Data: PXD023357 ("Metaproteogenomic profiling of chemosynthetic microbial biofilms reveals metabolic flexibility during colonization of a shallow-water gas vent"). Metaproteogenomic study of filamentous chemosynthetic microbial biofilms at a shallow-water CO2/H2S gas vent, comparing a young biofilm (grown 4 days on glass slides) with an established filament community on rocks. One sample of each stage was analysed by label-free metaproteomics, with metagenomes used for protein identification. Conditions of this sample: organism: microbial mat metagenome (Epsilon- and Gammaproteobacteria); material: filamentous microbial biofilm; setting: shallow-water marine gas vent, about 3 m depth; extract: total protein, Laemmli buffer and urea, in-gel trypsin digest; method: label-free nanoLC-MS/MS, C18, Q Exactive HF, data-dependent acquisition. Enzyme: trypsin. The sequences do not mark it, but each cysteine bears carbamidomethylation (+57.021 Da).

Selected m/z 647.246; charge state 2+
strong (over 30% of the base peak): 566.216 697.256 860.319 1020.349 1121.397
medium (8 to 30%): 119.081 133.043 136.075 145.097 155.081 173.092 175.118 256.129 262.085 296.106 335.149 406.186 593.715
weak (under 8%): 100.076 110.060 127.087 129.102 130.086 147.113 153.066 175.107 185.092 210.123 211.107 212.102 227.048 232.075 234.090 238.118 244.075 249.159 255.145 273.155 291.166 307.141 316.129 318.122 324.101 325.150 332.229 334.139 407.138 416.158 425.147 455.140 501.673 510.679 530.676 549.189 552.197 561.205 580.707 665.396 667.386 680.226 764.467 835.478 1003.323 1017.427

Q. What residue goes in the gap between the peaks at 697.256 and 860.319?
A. The observed gap, 163.063, agrees with the residue mass of tyrosine (Y), 163.063.

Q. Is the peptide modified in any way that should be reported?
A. No, there is none to report.

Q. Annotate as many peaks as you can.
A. [(133.043, "imm C(cam)"), (136.075, "imm Y"), (145.097, "a2+"), (155.081, "b2-H2O+"), (173.092, "b2+"), (175.118, "y1+"), (232.075, "CA internal"), (234.090, "TC-CO internal"), (244.075, "TC-H2O internal"), (256.129, "b3-H2O+"), (262.085, "TC internal"), (296.106, "CY-CO internal"), (318.122, "y2-NH3+"), (324.101, "CY internal"), (335.149, "y2+"), (406.186, "y3+"), (407.138, "TCY-H2O internal"), (416.158, "b4-H2O+"), (425.147, "TCY internal"), (455.140, "CYM internal"), (510.679, "y7++"), (549.189, "y4-NH3+"), (552.197, "y8-H2O++"), (561.205, "y8++"), (566.216, "y4+"), (680.226, "y5-NH3+"), (697.256, "y5+"), (860.319, "y6+"), (1003.323, "y7-NH3+"), (1020.349, "y7+"), (1121.397, "y8+")]

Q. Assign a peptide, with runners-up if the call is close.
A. ATTCYMCACR
Confidence: confident
Other contenders: none close

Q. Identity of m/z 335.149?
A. m/z: 335.149 | Ion: y2+ | Description: the last 2 residues (CR), charge 1+

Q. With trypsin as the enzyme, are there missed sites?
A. Zero.

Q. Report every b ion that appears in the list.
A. b2.

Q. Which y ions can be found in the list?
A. y1, y2, y3, y4, y5, y6, y7 and y8.